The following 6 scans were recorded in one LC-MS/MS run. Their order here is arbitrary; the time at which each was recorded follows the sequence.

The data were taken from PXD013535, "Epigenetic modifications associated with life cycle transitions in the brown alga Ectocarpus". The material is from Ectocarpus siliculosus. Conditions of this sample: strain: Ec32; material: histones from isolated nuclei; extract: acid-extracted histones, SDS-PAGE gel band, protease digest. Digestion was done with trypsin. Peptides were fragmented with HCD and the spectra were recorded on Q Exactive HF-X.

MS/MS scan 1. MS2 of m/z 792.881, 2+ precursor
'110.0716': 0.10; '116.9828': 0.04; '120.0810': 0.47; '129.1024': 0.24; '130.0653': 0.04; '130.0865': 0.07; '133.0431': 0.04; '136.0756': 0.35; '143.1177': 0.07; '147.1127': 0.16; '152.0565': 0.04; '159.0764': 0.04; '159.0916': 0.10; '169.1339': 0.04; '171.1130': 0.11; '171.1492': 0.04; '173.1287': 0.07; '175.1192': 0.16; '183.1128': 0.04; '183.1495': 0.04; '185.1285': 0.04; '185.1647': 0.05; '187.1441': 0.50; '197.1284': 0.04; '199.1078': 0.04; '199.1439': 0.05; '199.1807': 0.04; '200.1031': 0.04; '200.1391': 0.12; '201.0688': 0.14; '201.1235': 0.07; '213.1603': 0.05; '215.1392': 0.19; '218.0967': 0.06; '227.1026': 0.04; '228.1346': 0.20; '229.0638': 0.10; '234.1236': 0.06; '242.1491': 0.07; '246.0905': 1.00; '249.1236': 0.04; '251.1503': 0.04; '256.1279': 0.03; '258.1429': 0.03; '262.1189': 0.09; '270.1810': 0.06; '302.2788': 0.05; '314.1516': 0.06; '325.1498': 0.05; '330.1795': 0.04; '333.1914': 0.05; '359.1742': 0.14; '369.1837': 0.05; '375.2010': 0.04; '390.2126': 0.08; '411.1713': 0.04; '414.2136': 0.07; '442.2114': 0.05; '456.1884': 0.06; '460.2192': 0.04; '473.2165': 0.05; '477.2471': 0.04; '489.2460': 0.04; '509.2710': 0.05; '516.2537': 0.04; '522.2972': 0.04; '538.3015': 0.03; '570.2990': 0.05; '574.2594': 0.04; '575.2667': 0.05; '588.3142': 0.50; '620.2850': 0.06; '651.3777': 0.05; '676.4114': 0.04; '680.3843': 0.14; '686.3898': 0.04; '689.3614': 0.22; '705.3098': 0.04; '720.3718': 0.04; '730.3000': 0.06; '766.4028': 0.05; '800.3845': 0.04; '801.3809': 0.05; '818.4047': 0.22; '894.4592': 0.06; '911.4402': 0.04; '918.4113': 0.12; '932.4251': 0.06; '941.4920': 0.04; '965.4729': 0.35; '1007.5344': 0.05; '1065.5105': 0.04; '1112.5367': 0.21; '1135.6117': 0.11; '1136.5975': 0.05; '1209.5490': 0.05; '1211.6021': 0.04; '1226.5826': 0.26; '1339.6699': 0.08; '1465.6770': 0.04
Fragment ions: b2 = 246.0905, y5 = 588.3142, immonium F = 120.0810, y8 = 965.4729, y10 = 1226.5826, y1-H2O = 129.1024, y6 = 689.3614, y7 = 818.4047, y9 = 1112.5367, internal-NI = 228.1346, y1 = 147.1127, b3 = 359.1742, internal-NI-CO = 200.1391, internal-TP-CO = 171.1130, b2-NH3 = 229.0638, immonium W = 159.0916, internal-NF = 262.1189, y11 = 1339.6699, y3 = 390.2126, y1-NH3 = 130.0865, a2 = 218.0967, b4-NH3 = 456.1884, b5 = 620.2850, internal-NF-CO = 234.1236, y10-NH3 = 1209.5490, b4 = 473.2165, y7-NH3 = 801.3809, y2 = 333.1914, y5-H2O = 570.2990, internal-PTGW = 442.2114, internal-TP = 199.1078, internal-TG = 159.0764, internal-INF = 375.2010, internal-NINF = 489.2460, internal-PTG = 256.1279
Matches:
1) MNINFFETPTGWK [very high]
RT: 81.9 min

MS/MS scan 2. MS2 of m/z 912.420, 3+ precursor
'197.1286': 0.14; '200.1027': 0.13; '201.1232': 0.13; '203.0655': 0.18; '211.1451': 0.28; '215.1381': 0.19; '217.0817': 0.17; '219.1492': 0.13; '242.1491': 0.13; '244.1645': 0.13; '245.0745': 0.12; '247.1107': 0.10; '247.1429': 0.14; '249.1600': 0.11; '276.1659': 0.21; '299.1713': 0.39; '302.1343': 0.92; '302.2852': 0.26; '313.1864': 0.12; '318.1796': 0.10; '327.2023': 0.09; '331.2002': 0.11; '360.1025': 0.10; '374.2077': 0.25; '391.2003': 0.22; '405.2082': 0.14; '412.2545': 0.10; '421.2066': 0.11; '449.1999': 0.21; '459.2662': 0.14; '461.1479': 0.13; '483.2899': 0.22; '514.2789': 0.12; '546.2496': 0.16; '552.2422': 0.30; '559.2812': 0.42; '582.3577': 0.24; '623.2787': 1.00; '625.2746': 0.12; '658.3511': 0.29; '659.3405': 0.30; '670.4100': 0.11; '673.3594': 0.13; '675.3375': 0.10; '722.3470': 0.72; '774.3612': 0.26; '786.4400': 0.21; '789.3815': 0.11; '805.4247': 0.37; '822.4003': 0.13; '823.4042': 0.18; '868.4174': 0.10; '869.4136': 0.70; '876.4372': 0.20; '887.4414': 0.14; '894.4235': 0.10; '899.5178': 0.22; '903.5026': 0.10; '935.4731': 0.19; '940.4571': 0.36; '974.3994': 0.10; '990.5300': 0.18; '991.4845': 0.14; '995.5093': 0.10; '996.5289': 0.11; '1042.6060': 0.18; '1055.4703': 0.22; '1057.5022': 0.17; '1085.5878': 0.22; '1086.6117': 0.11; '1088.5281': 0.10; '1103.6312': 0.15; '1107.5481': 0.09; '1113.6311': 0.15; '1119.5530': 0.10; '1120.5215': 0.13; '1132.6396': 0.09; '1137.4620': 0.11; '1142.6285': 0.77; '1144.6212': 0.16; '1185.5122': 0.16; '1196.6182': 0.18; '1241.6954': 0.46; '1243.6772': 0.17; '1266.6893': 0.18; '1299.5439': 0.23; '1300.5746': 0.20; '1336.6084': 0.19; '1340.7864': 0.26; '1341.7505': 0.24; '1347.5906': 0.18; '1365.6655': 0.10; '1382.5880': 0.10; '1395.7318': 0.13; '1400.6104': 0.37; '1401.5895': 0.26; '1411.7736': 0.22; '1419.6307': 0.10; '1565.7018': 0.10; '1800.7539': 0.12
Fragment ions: y5 = 623.2787, b3 = 302.1343, y6 = 722.3470, y7 = 869.4136, y5-CH4SO = 559.2812, y12 = 1400.6104, y8 = 940.4571, b6 = 659.3405, y4 = 552.2422, y6-CH4SO = 658.3511, internal-PIY = 374.2077, y11 = 1299.5439, y9 = 1055.4703, b4 = 449.1999, y2 = 276.1659, b8 = 935.4731, b2 = 203.0655, b5 = 546.2496, y3 = 405.2082, y9-CH4SO = 991.4845, internal-TDED = 461.1479, b7 = 822.4003, y10-CH4SO = 1120.5215, y16 = 1800.7539, a4 = 421.2066, y12-H2O = 1382.5880, internal-DED = 360.1025, internal-AFV = 318.1796, b10 = 1107.5481
Matches:
1) SDVFPIYLGDDITDEDAFVAM[Oxidation]ETR [very high]
Further peaks fit a co-eluting peptide: VAQLAVVGWILVDQGVR/2 at m/z 912.03, with b3 = 299.1713, b4 = 412.2545, y4 = 459.2662, b5 = 483.2899, b6 = 582.3577, y6 = 673.3594, y7 = 786.4400, y10 = 1142.6285, y11 = 1241.6954
RT: 99.0 min

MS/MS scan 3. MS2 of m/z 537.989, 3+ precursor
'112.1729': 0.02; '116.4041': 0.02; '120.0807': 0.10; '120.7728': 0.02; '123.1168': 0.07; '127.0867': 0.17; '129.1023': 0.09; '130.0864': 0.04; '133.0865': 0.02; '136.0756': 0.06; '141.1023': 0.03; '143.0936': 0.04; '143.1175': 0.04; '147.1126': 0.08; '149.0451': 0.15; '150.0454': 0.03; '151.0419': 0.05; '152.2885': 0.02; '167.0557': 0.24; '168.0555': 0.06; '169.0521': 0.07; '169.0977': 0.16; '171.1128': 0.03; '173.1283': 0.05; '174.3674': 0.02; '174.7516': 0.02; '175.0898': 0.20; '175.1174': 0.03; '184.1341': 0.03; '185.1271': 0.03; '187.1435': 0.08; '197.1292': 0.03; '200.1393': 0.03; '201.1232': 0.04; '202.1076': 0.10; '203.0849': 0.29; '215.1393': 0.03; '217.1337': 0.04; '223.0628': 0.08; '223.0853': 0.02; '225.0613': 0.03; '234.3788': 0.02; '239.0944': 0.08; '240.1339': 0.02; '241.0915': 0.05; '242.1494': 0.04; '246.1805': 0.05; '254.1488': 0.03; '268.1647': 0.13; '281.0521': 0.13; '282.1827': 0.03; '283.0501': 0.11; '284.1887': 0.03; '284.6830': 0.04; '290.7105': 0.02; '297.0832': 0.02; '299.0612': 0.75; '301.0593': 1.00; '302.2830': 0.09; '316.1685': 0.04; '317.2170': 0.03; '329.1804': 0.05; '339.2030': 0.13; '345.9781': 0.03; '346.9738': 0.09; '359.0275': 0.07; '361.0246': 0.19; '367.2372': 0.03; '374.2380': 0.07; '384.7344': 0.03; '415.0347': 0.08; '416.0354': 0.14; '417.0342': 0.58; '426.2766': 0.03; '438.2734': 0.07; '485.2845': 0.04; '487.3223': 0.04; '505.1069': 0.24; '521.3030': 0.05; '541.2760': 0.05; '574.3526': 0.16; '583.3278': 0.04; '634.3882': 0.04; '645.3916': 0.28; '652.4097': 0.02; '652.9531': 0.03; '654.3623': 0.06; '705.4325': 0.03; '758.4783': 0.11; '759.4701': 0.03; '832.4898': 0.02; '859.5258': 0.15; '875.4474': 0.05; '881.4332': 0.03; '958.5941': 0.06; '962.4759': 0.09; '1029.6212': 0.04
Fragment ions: b2 = 203.0849, y7 = 645.3916, a2 = 175.0898, y6 = 574.3526, y9 = 859.5258, internal-PAV = 268.1647, internal-PAVA = 339.2030, y8 = 758.4783, y1-H2O = 129.1023, y1 = 147.1126, y4 = 374.2380, internal-PAVAV = 438.2734, y10 = 958.5941, b7 = 654.3623, internal-ASLG = 329.1804, y2 = 246.1805, y11 = 1029.6212, b6 = 583.3278, b3 = 316.1685, y5 = 487.3223, y1-NH3 = 130.0864, internal-AVA = 242.1494, internal-LPA = 282.1827, y15^2+ = 705.4325, y3 = 317.2170
Matches:
1) AMLPAVAVTLASLGAVK [very high]
RT: 97.7 min

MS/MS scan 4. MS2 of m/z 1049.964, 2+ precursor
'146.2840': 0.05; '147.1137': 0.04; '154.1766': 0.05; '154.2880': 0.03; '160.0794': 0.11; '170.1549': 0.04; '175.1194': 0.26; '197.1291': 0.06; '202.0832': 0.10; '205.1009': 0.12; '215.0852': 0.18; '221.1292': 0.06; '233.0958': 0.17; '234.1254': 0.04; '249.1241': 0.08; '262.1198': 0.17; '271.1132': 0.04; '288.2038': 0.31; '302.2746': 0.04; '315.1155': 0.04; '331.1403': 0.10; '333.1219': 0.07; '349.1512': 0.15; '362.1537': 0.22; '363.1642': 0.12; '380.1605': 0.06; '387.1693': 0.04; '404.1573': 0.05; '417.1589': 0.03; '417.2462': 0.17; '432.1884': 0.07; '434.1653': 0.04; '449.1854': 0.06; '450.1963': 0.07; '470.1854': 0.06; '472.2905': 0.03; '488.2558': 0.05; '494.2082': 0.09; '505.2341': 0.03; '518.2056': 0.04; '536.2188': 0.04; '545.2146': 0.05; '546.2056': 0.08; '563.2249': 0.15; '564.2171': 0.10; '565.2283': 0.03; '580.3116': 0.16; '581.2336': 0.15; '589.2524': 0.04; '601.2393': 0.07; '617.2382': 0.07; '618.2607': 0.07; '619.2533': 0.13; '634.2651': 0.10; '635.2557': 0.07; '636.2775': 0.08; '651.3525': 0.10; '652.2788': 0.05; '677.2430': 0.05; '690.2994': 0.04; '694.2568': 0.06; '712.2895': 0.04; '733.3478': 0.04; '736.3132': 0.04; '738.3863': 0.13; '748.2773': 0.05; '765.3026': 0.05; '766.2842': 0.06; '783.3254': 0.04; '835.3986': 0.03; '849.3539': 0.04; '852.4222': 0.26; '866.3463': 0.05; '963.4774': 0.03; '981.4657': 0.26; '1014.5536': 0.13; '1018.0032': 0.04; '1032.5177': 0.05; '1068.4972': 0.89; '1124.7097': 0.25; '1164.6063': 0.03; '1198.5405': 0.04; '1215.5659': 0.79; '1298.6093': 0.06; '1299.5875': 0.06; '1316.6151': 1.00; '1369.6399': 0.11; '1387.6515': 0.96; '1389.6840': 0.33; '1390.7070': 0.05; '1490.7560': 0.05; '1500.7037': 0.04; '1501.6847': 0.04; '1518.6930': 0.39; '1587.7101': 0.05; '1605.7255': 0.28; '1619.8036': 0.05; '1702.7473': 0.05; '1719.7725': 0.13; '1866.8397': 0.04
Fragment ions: y11 = 1316.6151, y12 = 1387.6515, y9 = 1068.4972, y10 = 1215.5659, y13 = 1518.6930, y2 = 288.2038, y14 = 1605.7255, y1 = 175.1194, y7 = 852.4222, y8 = 981.4657, b3-H2O = 362.1537, b2-H2O = 215.0852, b2 = 233.0958, internal-FN = 262.1198, y3 = 417.2462, y4 = 580.3116, b5-H2O = 563.2249, internal-FNS = 349.1512, y15 = 1719.7725, y6 = 738.3863, a2 = 205.1009, internal-TFN = 363.1642, y12-H2O = 1369.6399, b5-NH3 = 564.2171, internal-FNS-H2O = 331.1403, y5 = 651.3525, internal-NS = 202.0832, b4 = 494.2082, internal-TF = 249.1241, internal-TFNS = 450.1963, internal-NSM = 333.1219, internal-TF-CO = 221.1292, y11-NH3 = 1299.5875, y11-H2O = 1298.6093, b7-NH3 = 766.2842, b3 = 380.1605, b7-H2O = 765.3026, y15-NH3 = 1702.7473, y14-H2O = 1587.7101, y10-NH3 = 1198.5405, internal-FN-CO = 234.1254, y16 = 1866.8397, b7 = 783.3254, internal-NSM-H2O = 315.1155, y7-NH3 = 835.3986
Matches:
1) MTFNSMATFSENSAYELR [very high]
RT: 75.7 min

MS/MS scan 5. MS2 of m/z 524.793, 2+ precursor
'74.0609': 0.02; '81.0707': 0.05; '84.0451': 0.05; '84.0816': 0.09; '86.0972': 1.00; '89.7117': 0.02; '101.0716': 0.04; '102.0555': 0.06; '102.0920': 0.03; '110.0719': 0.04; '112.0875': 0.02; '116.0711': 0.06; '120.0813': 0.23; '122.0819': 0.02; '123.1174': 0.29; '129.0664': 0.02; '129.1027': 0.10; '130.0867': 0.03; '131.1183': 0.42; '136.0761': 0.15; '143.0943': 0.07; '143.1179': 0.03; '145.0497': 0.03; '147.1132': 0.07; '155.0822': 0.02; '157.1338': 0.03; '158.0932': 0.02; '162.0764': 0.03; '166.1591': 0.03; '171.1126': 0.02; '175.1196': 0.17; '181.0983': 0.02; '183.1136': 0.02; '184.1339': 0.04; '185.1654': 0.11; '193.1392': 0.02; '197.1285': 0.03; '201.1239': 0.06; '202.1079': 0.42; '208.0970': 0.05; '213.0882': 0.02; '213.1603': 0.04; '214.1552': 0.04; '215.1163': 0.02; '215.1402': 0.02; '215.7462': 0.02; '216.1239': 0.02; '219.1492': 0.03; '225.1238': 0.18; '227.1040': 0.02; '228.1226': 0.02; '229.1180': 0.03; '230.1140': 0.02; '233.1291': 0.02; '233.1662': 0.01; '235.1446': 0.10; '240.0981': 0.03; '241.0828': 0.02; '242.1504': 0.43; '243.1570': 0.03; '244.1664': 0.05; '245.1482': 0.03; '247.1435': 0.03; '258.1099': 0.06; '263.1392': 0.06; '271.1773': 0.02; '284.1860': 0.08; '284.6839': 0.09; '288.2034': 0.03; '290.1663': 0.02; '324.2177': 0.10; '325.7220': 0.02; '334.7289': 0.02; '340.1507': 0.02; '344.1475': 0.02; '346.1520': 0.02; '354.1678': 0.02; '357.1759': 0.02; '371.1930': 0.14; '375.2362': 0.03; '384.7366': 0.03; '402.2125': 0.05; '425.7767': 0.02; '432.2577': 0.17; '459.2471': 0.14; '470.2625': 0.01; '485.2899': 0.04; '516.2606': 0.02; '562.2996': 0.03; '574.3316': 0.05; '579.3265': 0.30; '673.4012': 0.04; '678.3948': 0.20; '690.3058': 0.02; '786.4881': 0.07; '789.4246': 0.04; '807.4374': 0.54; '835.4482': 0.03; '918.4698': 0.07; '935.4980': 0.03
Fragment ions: immonium L/I = 86.0972, y7 = 807.4374, b2 = 242.1504, y5 = 579.3265, immonium F = 120.0813, y6 = 678.3948, b2-NH3 = 225.1238, y4 = 432.2577, y1 = 175.1196, b3 = 371.1930, y8-H2O^2+ = 459.2471, y8-NH3 = 918.4698, internal-QE = 258.1099, internal-SL = 201.1239, immonium E = 102.0555, immonium E-H2O = 84.0451, immonium Q = 101.0716, y7-H2O = 789.4246, a2 = 214.1552, internal-VF-CO = 219.1492, internal-QE-H2O = 240.0981, y3 = 375.2362, y8 = 935.4980, y5-NH3 = 562.2996, y2 = 288.2034, internal-EV = 229.1180, internal-VF = 247.1435, y1-NH3 = 158.0932, internal-QEV = 357.1759, internal-SL-H2O = 183.1136, y5^2+ = 290.1663, internal-QE-CO = 230.1140, b3-NH3 = 354.1678, immonium R-NH3 = 112.0875, y2-NH3 = 271.1773, b4 = 470.2625
Matches:
1) LQEVFGSLR [very high]
RT: 54.3 min

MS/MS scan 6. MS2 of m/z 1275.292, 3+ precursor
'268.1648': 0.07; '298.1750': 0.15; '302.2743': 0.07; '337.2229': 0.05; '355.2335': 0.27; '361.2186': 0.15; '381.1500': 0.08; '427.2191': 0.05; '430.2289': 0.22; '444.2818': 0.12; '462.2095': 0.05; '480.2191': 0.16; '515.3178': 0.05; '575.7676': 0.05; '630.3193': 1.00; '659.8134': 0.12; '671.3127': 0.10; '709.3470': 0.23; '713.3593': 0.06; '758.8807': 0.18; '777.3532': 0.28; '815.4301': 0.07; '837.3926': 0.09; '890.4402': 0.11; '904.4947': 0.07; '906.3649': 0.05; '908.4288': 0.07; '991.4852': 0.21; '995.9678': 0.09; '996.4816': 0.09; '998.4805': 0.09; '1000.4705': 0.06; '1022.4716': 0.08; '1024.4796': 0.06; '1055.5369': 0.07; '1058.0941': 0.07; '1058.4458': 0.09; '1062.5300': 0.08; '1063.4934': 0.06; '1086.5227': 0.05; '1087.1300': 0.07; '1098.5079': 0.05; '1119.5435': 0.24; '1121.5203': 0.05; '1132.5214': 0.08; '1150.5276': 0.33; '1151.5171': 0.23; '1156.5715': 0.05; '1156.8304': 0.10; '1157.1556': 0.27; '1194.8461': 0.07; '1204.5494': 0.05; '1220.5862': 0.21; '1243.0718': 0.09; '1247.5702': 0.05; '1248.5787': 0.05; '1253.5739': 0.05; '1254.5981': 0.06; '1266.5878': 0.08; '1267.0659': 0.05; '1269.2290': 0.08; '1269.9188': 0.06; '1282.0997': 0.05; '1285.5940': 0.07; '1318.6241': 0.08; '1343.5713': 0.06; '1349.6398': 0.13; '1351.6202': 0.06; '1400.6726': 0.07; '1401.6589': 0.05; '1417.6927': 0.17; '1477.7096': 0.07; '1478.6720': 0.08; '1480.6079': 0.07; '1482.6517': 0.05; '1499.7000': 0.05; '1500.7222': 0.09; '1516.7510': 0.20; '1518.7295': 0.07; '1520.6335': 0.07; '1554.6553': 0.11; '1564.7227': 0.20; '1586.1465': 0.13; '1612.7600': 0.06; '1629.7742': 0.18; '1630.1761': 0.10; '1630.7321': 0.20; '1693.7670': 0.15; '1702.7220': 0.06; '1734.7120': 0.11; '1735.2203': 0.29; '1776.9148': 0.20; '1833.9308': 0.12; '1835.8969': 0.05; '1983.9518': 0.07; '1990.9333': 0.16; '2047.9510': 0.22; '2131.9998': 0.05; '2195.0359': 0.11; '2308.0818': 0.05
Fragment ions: y6 = 630.3193, b10 = 1150.5276, y7 = 777.3532, y11 = 1119.5435, b13^2+ = 709.3470, y20 = 2047.9510, y9 = 991.4852, y12 = 1220.5862, b14 = 1516.7510, b16 = 1776.9148, y15 = 1564.7227, b14^2+ = 758.8807, y16-CH4SO = 1629.7742, b13 = 1417.6927, y19 = 1990.9333, b4 = 480.2191, y16 = 1693.7670, y3 = 361.2186, internal-PSL = 298.1750, y13 = 1349.6398, b17 = 1833.9308, b12^2+ = 659.8134, y8 = 890.4402, y21 = 2195.0359, internal-PM[Oxidation]IANQ = 671.3127, y15-CH4SO = 1500.7222, b7 = 837.3926, y19^2+ = 995.9678, b10-H2O = 1132.5214, y10 = 1062.5300, b3 = 381.1500, b12 = 1318.6241, b9 = 1022.4716, internal-PAV = 268.1648, b8 = 908.4288, b13-NH3 = 1400.6726, b15^2+ = 815.4301, y20-CH4SO = 1983.9518, y20^2+ = 1024.4796, y7-CH4SO = 713.3593, b4-H2O = 462.2095, y22 = 2308.0818, b10^2+ = 575.7676, internal-PSLE = 427.2191, b11 isotope = 1248.5787, b11 = 1247.5702
Matches:
1) EHNVPM[Oxidation]IANQPAVVLFGPSLESQETGATLM[Oxidation]PGDSVR [very high]
RT: 81.9 min